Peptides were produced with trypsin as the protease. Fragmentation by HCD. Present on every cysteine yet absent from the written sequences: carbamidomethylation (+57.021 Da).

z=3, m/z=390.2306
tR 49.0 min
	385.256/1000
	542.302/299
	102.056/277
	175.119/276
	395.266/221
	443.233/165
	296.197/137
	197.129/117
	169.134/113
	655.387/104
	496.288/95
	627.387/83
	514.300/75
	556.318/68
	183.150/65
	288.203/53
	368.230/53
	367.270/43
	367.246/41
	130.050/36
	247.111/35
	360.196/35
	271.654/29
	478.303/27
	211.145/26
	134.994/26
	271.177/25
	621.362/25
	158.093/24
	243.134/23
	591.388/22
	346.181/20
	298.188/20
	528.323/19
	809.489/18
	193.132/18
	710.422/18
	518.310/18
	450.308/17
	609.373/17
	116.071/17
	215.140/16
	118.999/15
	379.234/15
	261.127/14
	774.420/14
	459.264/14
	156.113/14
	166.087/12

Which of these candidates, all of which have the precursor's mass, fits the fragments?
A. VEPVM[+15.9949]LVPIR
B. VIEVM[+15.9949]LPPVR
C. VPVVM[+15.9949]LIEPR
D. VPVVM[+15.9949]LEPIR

Answer: D

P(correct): 99%
Fragment assignments:
y3 385.256
b5 542.302
Imm-E 102.056
y1 175.119
b4 395.266
int PVVM[+15.9949] 443.233
b3 296.197
b2 197.129
a2 169.134
b6 655.387
y4-H2O 496.288
y5 627.387
y4 514.300
int PVVM[+15.9949]L 556.318
int PI-CO 183.150
y2 288.203
y3-NH3 368.230
a4 367.270
y3-H2O 367.246
int VM[+15.9949] 247.111
int VM[+15.9949]L 360.196
b5-CH4SO 478.303
int PI 211.145
y2-NH3 271.177
y1-NH3 158.093
int LE 243.134
b6-CH4SO 591.388
int VVM[+15.9949] 346.181
y7-CH4SO 809.489
y3++ 193.132
y6-CH4SO 710.422
y5-H2O 609.373
int LE-CO 215.140
int M[+15.9949]L 261.127
y6 774.420
int VVM[+15.9949]L 459.264